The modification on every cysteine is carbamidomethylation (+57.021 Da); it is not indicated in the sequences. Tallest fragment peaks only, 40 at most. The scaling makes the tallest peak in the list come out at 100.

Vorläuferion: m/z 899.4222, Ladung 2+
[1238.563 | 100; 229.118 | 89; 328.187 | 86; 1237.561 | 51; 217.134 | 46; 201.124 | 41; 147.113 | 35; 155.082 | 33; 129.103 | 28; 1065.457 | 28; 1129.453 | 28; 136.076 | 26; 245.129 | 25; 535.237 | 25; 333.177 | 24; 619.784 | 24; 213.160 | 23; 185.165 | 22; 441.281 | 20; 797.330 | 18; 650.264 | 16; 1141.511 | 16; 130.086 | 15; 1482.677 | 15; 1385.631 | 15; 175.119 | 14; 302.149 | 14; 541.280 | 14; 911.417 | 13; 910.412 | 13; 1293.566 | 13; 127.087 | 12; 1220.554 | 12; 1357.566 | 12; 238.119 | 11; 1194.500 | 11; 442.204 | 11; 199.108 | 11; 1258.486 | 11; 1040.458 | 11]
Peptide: DLVIVEPDEEM[Oxidation]MSFK
P(correct): 45%
Other possibilities: DLVIVEPDEEMM[Oxidation]SFK, 45%
The doubt is over which residue is modified.
Protein match: glucuronosyltransferase (ugt-28, P91038)
Organism: Caenorhabditis elegans
Neutral mass: 1796.830 Da
Annotation for the first candidate: 229.118 -> b2; 328.187 -> b3; 201.124 -> a2; 147.113 -> y1; 129.103 -> y1-H2O; 1065.457 -> y9-CH4SO; 1129.453 -> y9; 130.086 -> y1-NH3; 1293.566 -> y11-CH4SO; 1357.566 -> y11; 1194.500 -> y10-CH4SO; 1258.486 -> y10

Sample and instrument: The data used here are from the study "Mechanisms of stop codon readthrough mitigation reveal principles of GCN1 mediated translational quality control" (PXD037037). The study covers Caenorhabditis elegans and Homo sapiens. The proteins were cleaved with trypsin. Instrument and fragmentation method: Q Exactive HF, HCD.